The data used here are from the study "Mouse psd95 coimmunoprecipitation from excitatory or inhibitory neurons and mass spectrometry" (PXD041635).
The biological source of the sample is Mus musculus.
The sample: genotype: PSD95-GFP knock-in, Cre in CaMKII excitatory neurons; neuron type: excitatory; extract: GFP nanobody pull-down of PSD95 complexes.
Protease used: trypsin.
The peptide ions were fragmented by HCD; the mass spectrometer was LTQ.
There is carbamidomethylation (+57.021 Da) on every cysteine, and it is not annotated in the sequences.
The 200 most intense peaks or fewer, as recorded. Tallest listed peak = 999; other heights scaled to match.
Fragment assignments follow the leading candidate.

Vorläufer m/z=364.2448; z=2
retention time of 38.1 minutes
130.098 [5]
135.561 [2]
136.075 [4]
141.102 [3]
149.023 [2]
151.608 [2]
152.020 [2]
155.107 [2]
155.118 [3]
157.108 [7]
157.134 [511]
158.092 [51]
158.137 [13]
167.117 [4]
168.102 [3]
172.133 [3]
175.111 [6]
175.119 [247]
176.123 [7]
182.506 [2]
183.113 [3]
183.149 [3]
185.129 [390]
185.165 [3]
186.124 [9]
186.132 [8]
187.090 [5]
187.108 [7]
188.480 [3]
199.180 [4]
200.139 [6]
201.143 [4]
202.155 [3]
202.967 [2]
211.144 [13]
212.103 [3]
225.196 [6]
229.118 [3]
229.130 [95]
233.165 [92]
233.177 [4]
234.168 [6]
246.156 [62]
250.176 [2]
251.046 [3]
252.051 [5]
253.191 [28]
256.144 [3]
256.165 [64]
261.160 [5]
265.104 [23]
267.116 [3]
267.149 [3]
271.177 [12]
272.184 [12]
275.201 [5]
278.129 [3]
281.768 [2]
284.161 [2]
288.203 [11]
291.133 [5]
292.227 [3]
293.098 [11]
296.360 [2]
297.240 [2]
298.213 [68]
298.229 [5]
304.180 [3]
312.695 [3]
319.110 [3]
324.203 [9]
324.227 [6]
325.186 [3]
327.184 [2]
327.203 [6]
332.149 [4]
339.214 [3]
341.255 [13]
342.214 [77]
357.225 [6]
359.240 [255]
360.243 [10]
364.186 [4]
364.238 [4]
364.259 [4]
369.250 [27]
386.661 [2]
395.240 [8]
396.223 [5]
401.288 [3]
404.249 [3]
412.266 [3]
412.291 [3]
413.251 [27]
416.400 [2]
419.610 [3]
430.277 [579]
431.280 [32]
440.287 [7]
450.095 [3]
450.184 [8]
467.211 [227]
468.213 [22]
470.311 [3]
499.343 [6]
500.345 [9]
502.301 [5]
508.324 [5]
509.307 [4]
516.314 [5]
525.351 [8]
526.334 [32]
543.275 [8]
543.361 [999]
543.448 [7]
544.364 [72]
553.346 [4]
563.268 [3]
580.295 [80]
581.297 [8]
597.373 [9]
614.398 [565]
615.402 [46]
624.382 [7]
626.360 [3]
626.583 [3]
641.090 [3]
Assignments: y1+ (175.119) | y2+ (246.156) | y3+ (359.240) | y4+ (430.277) | y5+ (543.361) | y5++ (272.184) | y6+ (614.398) | b2+ (185.129) | b3+ (298.213) | b4+ (369.250) | y1-H2O+ (157.108) | y1-NH3+ (158.092) | y2-NH3+ (229.130) | y3-NH3+ (342.214) | y4-H2O+ (412.266) | y4-NH3+ (413.251) | y5-NH3+ (526.334) | y6-NH3+ (597.373) | b2-H2O+ (167.117) | a2+ (157.134) | a4+ (341.255) | int(ALA) (256.165) | a2+ isotope (158.137) | y1+ isotope (176.123) | b2+ isotope (186.132) | y3+ isotope (360.243) | y4+ isotope (431.280) | y5+ isotope (544.364) | y6+ isotope (615.402)
Top candidate: LALALAR [0.90]
Modified residues: none | Monoisotopic mass: 726.4752 Da